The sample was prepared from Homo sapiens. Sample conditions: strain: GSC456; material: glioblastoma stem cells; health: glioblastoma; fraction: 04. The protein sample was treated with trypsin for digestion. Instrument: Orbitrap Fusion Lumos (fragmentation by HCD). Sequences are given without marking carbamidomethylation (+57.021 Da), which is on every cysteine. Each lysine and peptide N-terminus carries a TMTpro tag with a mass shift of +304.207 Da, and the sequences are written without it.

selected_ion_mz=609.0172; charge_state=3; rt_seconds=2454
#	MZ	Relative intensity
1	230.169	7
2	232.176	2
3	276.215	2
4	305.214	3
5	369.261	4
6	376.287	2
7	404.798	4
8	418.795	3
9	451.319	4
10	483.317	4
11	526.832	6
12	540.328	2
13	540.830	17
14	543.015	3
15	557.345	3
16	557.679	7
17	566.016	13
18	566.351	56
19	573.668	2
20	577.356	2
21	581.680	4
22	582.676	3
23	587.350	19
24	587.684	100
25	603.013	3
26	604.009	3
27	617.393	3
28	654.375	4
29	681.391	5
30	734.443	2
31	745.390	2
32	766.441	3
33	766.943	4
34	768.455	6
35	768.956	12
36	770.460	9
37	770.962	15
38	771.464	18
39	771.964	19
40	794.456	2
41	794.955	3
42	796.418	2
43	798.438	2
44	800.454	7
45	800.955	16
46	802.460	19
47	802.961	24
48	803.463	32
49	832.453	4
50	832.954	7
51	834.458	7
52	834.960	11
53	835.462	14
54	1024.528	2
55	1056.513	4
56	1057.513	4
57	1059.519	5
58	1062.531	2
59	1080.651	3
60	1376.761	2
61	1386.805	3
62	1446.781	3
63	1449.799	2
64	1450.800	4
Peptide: KVEDM(ox)M(ox)K [probable]
Calculated mass: 1824.0307 Da | Precursor error: -0.5 ppm | Intensity explained: 27% | Bond coverage: 5 of 6 | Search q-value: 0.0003 | Protein: Elongation factor 2 (EEF2, P13639)
Identified fragments: 587.684: p-CH4SO³⁺ | 540.830: b4²⁺ | 681.391: y3-CH4SO | 483.317: b3²⁺ | 369.261: b1²⁺ | 451.319: y1 | 1080.651: b4 | 418.795: b2²⁺ | 603.013: p-H2O³⁺ | 305.214: intact tag | 796.418: y4-CH4SO | 1024.528: y6-CH4SO | 745.390: y3